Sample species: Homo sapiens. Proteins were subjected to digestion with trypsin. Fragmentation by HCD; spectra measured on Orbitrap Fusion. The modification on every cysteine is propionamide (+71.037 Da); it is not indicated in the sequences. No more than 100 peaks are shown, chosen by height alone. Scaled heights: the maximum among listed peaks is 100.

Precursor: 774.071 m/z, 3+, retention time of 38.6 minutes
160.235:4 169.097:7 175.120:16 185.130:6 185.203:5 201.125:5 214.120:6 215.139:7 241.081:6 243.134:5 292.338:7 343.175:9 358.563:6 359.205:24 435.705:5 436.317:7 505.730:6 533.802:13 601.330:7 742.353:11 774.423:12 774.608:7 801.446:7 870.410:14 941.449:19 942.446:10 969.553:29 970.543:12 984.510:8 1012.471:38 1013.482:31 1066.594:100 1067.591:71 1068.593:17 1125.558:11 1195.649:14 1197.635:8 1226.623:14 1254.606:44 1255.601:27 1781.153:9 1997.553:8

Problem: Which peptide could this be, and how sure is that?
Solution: RADTSGPGAGAALEPPASLLEPSR [99%]

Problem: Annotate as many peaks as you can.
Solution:
169.097: PA internal
175.120: y1
185.130: AL internal
201.125: SL internal
215.139: LE-28 internal
243.134: LE internal
343.175: b3
359.205: y3
435.705: b10^2+
533.802: y10^2+
601.330: y5
742.353: b8
801.446: y7
870.410: b10
941.449: b11
942.446: b11 M+1
969.553: y9
1012.471: b12
1013.482: b12 M+1
1066.594: y10
1067.591: y10 M+1
1068.593: y10 M+2
1125.558: b13
1195.649: y11
1226.623: a14
1254.606: b14
1255.601: b14 M+1

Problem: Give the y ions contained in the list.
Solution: y1, y3, y5, y7, y9, y10 and y11.